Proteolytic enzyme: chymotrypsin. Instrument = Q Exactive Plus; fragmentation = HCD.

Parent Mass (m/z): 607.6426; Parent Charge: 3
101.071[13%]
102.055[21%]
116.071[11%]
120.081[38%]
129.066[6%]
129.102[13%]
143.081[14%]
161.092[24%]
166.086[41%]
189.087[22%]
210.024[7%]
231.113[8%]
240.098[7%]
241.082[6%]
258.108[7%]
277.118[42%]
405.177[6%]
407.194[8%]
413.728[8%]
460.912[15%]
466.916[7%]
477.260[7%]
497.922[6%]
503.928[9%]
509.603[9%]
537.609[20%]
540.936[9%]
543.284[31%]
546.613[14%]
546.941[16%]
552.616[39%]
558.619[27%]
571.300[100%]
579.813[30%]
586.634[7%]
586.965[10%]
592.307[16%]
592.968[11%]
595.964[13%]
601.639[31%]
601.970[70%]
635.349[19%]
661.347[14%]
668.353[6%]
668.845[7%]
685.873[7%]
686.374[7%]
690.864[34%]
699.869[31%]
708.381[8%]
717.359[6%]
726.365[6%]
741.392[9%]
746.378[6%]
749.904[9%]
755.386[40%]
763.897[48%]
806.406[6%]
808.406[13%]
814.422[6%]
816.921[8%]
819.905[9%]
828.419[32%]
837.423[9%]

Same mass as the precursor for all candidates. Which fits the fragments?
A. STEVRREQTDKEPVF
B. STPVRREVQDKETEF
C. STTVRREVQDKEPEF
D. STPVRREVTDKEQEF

It's D: STPVRREVTDKEQEF. The counts of b and y ions that match are 4 for A, 6 for B, 5 for C and 9 for D.

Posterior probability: 99%
Fragment assignments: b10++ = 571.300 | parent-NH3+++ = 601.970 | b13++ = 763.897 | y2-H2O = 277.118 | y1 = 166.086 | b13-NH3++ = 755.386 | immonium F = 120.081 | b12-H2O++ = 690.864 | b14++ = 828.419 | parent-H2O+++ = 601.639 | b12++ = 699.869 | a2 = 161.092 | b2 = 189.087 | immonium E = 102.055 | b11++ = 635.349 | immonium Q = 101.071 | y13-NH3++ = 808.406 | b14-NH3++ = 819.905 | b7++ = 413.728 | y13++ = 816.921 | internal EQ = 258.108 | internal EQ-H2O = 240.098 | y3-H2O = 405.177